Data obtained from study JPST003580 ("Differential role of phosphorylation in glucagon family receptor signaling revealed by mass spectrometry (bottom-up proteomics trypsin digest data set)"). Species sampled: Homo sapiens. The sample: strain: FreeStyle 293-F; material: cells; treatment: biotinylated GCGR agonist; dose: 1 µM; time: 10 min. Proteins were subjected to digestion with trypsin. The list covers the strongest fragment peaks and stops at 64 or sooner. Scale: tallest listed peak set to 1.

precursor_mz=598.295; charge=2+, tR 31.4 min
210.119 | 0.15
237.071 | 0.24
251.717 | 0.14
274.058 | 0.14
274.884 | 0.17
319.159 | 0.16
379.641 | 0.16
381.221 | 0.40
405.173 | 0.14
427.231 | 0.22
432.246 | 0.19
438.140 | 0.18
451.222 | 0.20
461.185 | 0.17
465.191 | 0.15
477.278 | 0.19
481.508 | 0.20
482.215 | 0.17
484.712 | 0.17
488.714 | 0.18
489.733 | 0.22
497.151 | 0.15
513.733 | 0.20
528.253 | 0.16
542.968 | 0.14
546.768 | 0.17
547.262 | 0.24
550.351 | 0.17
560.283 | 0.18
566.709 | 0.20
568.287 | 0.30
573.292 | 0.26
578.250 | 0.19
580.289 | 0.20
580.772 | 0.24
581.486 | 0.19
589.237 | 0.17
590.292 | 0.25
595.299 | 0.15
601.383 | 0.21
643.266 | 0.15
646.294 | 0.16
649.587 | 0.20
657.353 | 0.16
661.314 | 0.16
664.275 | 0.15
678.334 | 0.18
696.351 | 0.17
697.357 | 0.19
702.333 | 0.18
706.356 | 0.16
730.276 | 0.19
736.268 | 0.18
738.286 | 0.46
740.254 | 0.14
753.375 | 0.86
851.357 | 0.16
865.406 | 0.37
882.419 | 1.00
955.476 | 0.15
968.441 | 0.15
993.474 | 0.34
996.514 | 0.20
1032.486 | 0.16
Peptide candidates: {"EAIEGTYID[+57.0215]K": 0.70}
Precursor neutral mass: 1194.575 Da
Annotated peaks:
- 319.159: y2
- 432.246: y3
- 489.733: y8-NH3^2
- 595.299: y4
- 678.334: y5-H2O
- 696.351: y5
- 753.375: y6
- 865.406: y7-NH3
- 882.419: y7